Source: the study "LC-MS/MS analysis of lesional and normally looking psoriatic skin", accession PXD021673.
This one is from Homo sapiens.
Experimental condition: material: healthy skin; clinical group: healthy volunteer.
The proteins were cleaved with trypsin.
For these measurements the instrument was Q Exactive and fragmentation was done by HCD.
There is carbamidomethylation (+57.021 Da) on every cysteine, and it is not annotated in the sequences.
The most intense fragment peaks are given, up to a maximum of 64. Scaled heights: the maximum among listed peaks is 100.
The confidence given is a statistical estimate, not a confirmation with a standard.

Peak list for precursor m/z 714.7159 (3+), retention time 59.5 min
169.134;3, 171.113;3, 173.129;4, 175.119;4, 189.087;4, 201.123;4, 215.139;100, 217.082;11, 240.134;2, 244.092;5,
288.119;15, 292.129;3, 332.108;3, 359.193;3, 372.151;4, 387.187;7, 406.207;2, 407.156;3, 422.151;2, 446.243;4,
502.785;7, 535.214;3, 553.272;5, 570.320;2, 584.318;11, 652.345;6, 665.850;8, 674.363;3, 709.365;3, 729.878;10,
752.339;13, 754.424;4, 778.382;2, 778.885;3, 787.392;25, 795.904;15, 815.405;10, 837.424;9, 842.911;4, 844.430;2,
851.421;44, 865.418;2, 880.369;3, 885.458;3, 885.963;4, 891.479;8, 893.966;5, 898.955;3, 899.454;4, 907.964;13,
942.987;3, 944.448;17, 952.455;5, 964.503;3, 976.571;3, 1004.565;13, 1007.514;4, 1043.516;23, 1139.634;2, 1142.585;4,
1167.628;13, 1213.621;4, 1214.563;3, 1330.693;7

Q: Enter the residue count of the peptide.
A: It contains 17 residues.

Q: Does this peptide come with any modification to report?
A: Negative.

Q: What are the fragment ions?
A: {"y2": 215.139, "b6": 754.424, "b7": 891.479, "b7 2+": 446.243, "b8": 1004.565, "b8 2+": 502.785, "b9": 1167.628, "b9 2+": 584.318, "b10": 1330.693, "b10 2+": 665.850, "b11 2+": 729.878, "b12 2+": 787.392, "b13 2+": 851.421, "b14 2+": 907.964, "b15 2+": 964.503, "b12-H2O 2+": 778.382, "b12-NH3 2+": 778.885, "b13-NH3 2+": 842.911, "b14-H2O 2+": 898.955, "b14-NH3 2+": 899.454, "a8": 976.571, "a9": 1139.634, "int. QD": 244.092, "int. YQ": 292.129, "int. QDQ": 372.151, "int. YQD": 407.156, "int. YQDQ": 535.214}

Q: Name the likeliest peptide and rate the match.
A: VQLREQHLYYQDQLLPV, probability 99%

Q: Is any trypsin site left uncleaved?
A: No cut occurred after R4, so the count is 1.

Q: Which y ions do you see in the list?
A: y2.

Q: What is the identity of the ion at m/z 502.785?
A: The ion b8 2+ accounts for m/z 502.785: the first 8 residues (VQLREQHL), charge 2+.